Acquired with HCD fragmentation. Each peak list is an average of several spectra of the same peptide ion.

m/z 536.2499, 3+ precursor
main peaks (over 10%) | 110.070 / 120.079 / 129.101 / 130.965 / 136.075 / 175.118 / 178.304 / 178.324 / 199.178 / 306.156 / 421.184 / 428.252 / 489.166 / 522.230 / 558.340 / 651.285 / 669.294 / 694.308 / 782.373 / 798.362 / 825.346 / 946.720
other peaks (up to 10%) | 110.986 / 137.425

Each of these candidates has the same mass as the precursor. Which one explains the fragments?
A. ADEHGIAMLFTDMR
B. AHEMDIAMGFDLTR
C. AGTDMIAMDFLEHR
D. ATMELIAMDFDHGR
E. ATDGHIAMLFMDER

A

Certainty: 0.99
Fragment ions:
- immonium H, 110.070
- immonium F, 120.079
- y1+, 175.118
- y2+, 306.156
- y3+, 421.184
- y4+, 522.230
- b12++, 651.285
- y5+, 669.294
- b7+, 694.308
- y6+, 782.373
- b8+, 825.346